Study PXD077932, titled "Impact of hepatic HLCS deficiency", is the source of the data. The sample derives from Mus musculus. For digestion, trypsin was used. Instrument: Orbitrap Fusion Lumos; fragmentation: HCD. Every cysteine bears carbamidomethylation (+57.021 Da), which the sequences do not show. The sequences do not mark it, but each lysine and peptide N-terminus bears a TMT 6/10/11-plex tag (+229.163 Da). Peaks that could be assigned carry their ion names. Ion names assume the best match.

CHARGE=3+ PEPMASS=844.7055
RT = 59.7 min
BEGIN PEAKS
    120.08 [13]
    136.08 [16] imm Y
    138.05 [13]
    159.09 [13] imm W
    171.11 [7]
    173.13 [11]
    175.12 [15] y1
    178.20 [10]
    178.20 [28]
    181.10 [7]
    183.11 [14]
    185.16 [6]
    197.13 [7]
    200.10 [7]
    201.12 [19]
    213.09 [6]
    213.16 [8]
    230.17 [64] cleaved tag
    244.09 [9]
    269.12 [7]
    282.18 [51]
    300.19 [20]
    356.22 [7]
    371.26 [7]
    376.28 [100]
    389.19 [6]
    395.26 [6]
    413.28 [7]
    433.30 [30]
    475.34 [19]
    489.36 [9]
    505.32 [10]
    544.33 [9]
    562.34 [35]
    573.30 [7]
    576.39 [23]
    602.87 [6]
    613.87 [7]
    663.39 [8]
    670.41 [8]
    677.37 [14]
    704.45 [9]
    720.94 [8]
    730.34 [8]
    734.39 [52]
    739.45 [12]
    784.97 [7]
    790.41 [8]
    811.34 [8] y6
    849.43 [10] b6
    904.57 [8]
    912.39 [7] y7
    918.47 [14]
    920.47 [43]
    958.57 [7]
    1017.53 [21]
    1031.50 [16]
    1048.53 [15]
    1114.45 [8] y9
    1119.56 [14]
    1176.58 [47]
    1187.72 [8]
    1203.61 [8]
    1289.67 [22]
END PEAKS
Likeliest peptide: GSITCTYYGWSDTPSCYER
Certainty: fairly confident
Mods: only the fixed ones
Molecular formula: C107[13C]4H159N26[15N]O37S2
Monoisotopic mass: 2531.0936 Da
Error: +0.4 ppm
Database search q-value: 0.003
Taxon: Mus musculus
Precursor neutral mass: 2531.095 Da
Order taken from the database: G1-T6, Y7-W10, S11-D12, P14-E18